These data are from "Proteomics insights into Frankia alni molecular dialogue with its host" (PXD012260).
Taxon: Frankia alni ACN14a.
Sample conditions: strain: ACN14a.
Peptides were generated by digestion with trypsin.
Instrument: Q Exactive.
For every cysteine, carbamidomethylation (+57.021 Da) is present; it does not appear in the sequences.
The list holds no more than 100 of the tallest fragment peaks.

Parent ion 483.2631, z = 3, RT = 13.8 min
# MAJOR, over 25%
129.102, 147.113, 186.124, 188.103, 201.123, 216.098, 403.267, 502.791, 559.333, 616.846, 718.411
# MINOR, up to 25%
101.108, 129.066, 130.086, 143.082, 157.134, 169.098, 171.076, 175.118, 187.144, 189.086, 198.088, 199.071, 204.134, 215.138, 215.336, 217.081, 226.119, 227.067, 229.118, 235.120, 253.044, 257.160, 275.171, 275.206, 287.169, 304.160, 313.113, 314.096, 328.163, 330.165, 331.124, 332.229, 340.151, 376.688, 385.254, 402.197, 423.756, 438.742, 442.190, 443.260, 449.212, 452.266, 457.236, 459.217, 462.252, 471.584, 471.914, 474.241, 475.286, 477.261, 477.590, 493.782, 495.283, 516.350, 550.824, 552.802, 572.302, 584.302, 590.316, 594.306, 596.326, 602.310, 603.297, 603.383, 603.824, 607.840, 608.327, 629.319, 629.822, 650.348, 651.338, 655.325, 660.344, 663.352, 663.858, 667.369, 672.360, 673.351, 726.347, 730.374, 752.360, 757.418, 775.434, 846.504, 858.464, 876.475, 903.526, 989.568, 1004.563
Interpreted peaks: none
Top hit: unidentified